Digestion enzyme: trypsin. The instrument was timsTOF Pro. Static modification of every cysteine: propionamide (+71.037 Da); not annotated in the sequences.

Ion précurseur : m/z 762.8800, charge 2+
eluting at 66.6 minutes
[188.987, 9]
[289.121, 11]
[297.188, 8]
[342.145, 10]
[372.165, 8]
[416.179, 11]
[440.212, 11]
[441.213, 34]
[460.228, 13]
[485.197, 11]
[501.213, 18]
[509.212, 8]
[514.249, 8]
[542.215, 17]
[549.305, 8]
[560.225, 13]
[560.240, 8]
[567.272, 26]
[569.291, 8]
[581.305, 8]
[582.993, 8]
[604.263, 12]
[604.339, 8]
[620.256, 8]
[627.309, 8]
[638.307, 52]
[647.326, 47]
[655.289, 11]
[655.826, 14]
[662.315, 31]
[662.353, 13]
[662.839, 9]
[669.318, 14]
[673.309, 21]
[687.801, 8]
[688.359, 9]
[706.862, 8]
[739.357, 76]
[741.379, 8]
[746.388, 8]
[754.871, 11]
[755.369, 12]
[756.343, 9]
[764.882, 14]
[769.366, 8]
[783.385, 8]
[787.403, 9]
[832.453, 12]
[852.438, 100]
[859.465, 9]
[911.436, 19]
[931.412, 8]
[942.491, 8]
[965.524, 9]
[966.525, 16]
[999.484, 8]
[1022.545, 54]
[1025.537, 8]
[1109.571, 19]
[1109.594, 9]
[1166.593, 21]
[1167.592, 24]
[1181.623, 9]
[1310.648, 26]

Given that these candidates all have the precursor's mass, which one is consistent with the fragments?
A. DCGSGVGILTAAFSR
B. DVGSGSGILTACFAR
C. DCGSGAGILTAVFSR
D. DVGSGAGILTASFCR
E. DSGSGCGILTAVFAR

Selected: B, DVGSGSGILTACFAR. Count the b and y ions that match: 0 for A, 14 for B, 0 for C, 7 for D and 0 for E.

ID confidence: 0.99
Peak identities: 567.272 -> y_4+, 638.307 -> y_5+ +A, 739.357 -> y_6+ +T, 852.438 -> y_7+ +L, 965.524 -> y_8+ +I, 1022.545 -> y_9+ +G, 1109.571 -> y_10+ +S, 1166.593 -> y_11+ +G, 627.309 -> y_12++ +S, 1310.648 -> y_13+ +G, 655.826 -> y_13++, 416.179 -> b_5+, 560.225 -> b_7+ +SG, 673.309 -> b_8+ +I, 647.326 -> y_13-NH3++, 485.197 -> b_6-H2O+, 542.215 -> b_7-H2O+, 1167.592 -> y_11+ isotope